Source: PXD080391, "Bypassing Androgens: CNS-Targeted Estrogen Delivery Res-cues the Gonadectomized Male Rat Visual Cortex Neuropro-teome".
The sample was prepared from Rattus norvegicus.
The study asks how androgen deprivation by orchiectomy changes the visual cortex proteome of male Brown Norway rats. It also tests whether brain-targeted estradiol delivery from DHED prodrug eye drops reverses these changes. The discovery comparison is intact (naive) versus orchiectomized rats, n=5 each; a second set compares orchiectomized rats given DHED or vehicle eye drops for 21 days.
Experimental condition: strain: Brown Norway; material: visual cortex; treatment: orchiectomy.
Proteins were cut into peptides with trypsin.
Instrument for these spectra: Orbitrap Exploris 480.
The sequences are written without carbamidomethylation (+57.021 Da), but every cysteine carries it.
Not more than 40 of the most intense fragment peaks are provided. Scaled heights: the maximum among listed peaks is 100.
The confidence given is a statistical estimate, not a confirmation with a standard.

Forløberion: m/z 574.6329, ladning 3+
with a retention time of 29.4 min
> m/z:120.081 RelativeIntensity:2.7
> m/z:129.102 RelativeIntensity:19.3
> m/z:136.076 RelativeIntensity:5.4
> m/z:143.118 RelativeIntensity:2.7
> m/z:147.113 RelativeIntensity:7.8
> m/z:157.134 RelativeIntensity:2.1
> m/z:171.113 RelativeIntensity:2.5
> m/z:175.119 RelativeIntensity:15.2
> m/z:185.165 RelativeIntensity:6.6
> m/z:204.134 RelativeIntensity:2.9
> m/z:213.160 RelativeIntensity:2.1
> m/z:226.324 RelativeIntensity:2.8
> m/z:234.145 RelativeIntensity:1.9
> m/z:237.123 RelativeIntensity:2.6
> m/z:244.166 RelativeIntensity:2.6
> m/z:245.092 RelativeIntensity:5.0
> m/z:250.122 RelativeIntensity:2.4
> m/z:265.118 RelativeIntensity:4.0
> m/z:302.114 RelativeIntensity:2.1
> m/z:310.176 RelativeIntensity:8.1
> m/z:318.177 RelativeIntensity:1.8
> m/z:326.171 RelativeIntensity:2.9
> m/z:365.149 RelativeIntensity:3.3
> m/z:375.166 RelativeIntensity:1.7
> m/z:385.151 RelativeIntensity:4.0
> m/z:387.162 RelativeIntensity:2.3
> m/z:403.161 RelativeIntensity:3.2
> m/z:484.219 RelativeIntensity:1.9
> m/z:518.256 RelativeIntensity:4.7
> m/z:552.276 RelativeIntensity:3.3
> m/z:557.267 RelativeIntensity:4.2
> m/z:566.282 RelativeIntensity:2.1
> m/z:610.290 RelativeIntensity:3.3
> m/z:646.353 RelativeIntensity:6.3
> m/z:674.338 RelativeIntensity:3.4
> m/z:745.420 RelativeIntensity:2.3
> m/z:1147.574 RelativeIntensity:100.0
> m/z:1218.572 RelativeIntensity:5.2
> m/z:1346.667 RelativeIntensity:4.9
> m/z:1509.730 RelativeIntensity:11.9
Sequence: VIYKDSERPSGISDR - probable, 90%
Mods: none | Formula: C73H120N22O26 | Calculated mass: 1720.8744 Da | Mass error: +1.4 ppm | Matched intensity: 24% | Bond coverage: 5 of 14 | Precursor neutral mass: 1720.877 Da | Order not shown by the fragments: V1-I2, S6-D14
Identified fragments:
* 136.08 = imm(Y)
* 175.12 = y1
* 185.17 = a2
* 213.16 = b2
* 237.12 = y4-NH3²⁺
* 310.18 = b5²⁺
* 552.28 = y10²⁺
* 1218.57 = y11
* 1346.67 = y12
* 1509.73 = y13